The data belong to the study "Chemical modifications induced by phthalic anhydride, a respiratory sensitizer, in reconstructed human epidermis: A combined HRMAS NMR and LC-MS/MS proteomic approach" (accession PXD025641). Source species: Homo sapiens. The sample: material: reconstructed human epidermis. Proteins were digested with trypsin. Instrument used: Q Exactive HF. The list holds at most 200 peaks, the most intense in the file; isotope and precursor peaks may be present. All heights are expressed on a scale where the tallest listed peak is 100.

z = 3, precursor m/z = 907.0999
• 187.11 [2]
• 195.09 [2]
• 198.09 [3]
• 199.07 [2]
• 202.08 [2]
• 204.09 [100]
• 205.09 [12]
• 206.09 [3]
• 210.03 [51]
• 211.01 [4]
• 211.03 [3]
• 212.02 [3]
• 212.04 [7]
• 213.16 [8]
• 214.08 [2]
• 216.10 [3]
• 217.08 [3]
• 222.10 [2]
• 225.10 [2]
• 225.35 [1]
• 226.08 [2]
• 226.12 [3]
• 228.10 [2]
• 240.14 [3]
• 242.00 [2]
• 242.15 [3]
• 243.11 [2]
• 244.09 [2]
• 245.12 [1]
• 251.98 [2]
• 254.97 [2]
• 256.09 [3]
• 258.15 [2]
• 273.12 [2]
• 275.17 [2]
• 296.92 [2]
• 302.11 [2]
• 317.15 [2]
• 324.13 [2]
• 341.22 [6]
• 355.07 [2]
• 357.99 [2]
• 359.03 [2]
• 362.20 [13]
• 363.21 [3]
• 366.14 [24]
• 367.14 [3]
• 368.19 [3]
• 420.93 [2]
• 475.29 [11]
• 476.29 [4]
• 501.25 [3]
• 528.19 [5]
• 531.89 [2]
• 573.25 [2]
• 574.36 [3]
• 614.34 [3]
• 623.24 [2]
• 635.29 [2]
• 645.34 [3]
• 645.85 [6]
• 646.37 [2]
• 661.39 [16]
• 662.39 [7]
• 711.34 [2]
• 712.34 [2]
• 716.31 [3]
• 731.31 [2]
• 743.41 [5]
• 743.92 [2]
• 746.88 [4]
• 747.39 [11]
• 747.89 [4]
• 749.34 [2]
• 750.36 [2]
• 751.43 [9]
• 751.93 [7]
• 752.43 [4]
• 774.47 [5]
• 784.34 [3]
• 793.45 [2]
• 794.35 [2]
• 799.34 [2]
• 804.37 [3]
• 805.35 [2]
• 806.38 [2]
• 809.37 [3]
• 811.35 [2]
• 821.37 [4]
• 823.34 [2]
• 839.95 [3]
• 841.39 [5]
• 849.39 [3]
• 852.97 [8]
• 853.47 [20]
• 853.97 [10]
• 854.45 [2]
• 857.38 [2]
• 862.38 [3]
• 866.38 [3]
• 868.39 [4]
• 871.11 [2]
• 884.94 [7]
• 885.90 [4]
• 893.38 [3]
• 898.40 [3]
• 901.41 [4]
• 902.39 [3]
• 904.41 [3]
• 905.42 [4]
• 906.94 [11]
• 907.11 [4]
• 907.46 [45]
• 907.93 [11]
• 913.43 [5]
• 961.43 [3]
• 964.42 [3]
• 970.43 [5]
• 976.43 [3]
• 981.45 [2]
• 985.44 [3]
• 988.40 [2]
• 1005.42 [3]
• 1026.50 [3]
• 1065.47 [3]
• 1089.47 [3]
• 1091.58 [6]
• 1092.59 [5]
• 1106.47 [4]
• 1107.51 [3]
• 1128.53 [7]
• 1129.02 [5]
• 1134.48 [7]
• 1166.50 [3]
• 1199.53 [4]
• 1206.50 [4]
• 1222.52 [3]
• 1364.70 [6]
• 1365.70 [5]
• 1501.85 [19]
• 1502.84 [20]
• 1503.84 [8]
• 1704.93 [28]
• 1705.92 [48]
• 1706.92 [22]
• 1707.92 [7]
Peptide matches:
- VLQC(cam)LN(HexNAc2Hex5)ISVLSQK at M+1 (90%)
Modifications: carbamidomethylation on C4 and an N-glycan of composition HexNAc2Hex5 on N6
Explained intensity: 48%
Backbone bonds with an ion: 10 of 12
Taxon: Homo sapiens
Residues whose order the peaks leave open: V1-L2, Q12-K13
Assigned peaks: 187.11 = int. SV, 198.09 = int. SQ-H2O, 204.09 = ox HexNAc, 205.09 = ox HexNAc isotope, 213.16 = b2, 216.10 = int. SQ, 242.15 = int. LQ, 275.17 = y2, 341.22 = b3, 362.20 = y3, 363.21 = y3 isotope, 366.14 = ox HexHexNAc, 367.14 = ox HexHexNAc isotope, 475.29 = y4, 476.29 = y4 isotope, 501.25 = b4, 528.19 = ox Hex2HexNAc, 574.36 = y5, 614.34 = b5, 645.34 = y11++, 645.85 = y11++ isotope, 661.39 = y6, 662.39 = y6 isotope, 751.43 = Y0++, 751.93 = Y0++ isotope, 752.43 = Y0++ 2nd isotope, 774.47 = y7, 852.97 = Y1++, 853.47 = Y1++ isotope, 853.97 = Y1++ 2nd isotope, 1501.85 = Y0, 1704.93 = Y1, 1705.92 = Y1 isotope, 1706.92 = Y1 2nd isotope, 1707.92 = Y1 3rd isotope